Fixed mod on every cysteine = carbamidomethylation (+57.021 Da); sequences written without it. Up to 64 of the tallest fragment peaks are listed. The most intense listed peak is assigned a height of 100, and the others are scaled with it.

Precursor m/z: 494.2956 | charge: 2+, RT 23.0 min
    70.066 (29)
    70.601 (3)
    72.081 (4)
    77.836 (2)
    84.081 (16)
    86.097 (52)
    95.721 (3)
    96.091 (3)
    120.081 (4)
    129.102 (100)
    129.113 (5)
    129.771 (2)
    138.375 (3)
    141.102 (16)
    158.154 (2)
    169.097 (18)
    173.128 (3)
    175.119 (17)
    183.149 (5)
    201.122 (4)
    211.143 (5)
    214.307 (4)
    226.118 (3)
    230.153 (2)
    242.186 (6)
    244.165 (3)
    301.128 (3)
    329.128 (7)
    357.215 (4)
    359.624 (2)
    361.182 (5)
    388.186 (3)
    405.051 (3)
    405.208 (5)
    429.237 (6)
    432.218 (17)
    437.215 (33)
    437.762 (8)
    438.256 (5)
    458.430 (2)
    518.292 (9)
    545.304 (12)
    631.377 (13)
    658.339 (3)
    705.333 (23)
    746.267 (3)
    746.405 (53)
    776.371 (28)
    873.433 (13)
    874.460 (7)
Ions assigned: 84.081 = imm(K-NH3), 86.097 = imm(L/I), 129.113 = imm(R), 175.119 = y1+, 242.186 = b2+, 357.215 = b3+, 388.186 = y3-NH3+, 405.208 = y3+, 429.237 = y7-NH3++, 518.292 = y4+, 631.377 = y5+, 746.405 = y6+
Best candidate: IKDILTER
Est. probability: 99%
Modifications: none
Elemental formula: C43H78N12O14
Precursor mass error: +0.6 ppm
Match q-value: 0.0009
Protein match: ATP-dependent 6-phosphofructokinase (ASPBRDRAFT_58280, A0A1L9U9F6)
Residues: 278-285
Organism: Aspergillus brasiliensis
Neutral mass: 986.577 Da
Order taken from the database: I1-K2, T6-E7

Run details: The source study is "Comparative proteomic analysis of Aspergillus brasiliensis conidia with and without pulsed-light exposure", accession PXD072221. This one is from Aspergillus brasiliensis CBS 101740. Proteins briefly migrated in SDS-PAGE, excised as a single band, cysteines alkylated, trypsin digested; label-free LC-MS/MS on a Q Exactive HF. Conditions of this sample: strain: CBS 101740; material: conidia; treatment: pulsed light; dose: 1.24 J/cm2. Digestion enzyme: trypsin. Measured on Q Exactive HF.